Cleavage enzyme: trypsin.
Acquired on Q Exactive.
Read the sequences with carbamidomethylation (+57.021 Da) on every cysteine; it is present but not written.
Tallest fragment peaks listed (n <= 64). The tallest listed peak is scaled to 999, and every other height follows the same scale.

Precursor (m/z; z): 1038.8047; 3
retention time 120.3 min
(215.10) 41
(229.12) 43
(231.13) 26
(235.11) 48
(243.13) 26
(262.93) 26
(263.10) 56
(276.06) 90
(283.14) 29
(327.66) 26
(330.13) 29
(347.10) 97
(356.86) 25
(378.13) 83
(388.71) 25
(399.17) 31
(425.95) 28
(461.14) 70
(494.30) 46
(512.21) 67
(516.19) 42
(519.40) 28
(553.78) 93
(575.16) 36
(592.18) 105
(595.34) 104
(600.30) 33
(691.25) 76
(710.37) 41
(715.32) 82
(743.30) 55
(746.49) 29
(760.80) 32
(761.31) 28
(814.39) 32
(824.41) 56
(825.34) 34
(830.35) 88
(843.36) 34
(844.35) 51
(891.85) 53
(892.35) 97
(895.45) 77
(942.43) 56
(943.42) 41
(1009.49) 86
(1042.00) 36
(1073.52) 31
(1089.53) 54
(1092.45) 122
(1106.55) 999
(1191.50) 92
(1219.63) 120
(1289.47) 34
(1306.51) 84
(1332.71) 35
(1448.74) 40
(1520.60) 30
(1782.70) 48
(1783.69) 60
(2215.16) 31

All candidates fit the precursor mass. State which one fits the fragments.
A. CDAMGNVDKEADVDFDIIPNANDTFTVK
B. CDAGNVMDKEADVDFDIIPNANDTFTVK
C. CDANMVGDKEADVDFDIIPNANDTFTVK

C

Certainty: 99%
Ions assigned: y4+ at 494.30; y5+ at 595.34; y6+ at 710.37; y7+ at 824.41; y8+ at 895.45; y9+ at 1009.49; y10+ at 1106.55; y10++ at 553.78; y11+ at 1219.63; y12+ at 1332.71; b2+ at 276.06; b3+ at 347.10; b4+ at 461.14; b5+ at 592.18; b6+ at 691.25; b12+ at 1306.51; b14+ at 1520.60; b14++ at 760.80; b16+ at 1782.70; b16++ at 891.85; y10-NH3+ at 1089.53; b5-NH3+ at 575.16; b12-NH3+ at 1289.47; DV internal at 215.10; DI internal at 229.12; DF-CO internal at 235.11; DF internal at 263.10; PNA internal at 283.14; DVD internal at 330.13; DFD internal at 378.13; PNAND internal at 512.21; b16++ M+1 at 892.35